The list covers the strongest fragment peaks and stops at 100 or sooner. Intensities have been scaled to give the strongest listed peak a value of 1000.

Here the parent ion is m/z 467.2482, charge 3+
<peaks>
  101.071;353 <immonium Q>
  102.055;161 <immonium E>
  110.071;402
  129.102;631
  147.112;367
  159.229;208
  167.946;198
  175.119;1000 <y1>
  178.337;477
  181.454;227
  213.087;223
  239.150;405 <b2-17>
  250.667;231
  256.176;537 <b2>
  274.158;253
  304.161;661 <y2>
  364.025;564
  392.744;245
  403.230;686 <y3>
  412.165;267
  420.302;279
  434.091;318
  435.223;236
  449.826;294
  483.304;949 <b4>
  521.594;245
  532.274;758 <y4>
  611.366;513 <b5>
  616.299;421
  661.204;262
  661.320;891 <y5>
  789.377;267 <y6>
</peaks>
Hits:
#1 VRVQQQEEVER [secure, 99%]
Modified residues: none
Share of listed intensity explained: 53%
Bonds covered: 8 of 10
Protein's organism: Vibrio cholerae
Neutral mass: 1398.723 Da

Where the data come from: Sample source (organism): Vibrio cholerae O1 biovar El Tor str. N16961. Cells lysed by French Press, membranes pelleted by ultracentrifugation, SDS-PAGE gel cut into 10 bands, in-gel trypsin digestion, nanoLC-MS/MS on Orbitrap Fusion Lumos, data-dependent acquisition. Experimental condition: strain: N16961; material: membrane fraction; fraction: gel band 10. The digesting enzyme was trypsin. Which instrument? Orbitrap Fusion Lumos.